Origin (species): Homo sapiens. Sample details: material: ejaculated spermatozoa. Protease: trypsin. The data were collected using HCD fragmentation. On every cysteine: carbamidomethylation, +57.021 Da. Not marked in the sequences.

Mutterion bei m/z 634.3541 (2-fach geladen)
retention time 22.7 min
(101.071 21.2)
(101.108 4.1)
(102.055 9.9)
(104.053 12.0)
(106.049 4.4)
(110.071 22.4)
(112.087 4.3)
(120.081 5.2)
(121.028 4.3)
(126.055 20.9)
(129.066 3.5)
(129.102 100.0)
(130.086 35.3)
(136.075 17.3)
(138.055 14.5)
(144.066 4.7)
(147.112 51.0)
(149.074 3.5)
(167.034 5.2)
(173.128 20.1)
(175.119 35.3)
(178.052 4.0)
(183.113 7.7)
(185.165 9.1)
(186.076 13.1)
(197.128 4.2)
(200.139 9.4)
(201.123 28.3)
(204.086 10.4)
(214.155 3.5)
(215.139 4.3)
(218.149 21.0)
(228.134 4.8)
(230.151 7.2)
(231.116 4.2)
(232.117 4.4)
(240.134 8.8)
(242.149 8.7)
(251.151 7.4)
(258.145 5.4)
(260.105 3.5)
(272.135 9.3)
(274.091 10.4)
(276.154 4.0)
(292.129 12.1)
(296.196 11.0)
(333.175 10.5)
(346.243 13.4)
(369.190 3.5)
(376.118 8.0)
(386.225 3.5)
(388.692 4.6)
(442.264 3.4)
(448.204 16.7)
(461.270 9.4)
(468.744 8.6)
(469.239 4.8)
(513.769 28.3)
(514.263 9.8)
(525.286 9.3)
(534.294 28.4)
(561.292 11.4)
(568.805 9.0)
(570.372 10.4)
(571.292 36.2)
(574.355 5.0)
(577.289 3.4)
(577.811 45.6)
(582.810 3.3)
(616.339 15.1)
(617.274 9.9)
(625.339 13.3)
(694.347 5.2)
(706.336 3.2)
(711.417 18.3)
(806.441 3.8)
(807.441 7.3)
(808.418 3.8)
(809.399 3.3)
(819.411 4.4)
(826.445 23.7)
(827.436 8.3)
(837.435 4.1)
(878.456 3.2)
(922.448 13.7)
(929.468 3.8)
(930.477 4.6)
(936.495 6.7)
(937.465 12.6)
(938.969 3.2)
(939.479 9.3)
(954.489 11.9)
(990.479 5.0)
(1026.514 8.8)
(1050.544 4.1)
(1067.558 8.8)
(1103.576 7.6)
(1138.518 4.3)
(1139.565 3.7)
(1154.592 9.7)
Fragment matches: 147.11: y1 +K; 218.15: y2 +A; 346.24: y3 +K; 461.27: y4 +D; 574.36: y5 +L; 711.42: y6 +H; 826.45: y7 +D; 954.49: y8 +Q; 534.29: y9++ +L; 577.81: y10++ +S; 201.12: b2 +IS; 442.26: b4 +LQ; 694.35: b6 +DH; 807.44: b7 +L; 922.45: b8 +D; 1050.54: b9 +K; 561.29: b10++ +A; 129.10: y1-H2O; 130.09: y1-NH3; 200.14: y2-H2O; 808.42: y7-H2O; 936.50: y8-H2O; 937.47: y8-NH3; 468.74: y8-H2O++; 469.24: y8-NH3++; 525.29: y9-H2O++; 568.81: y10-H2O++; 183.11: b2-H2O; 296.20: b3-H2O; 1103.58: b10-H2O; 173.13: a2; 625.34: p-H2O++; 214.16: internal-LQ-CO; 242.15: internal-LQ; 251.15: internal-HL; 101.07: imm Q; 101.11: imm K; 110.07: imm H
Match: ISLQDHLDKAK
Estimated probability: 0.99
Formula: C55H94N16O18
Monoisotopic mass: 1266.6932 Da
Precursor mass error: +0.4 ppm
Explained intensity: 55%
Residues the ladder does not order: none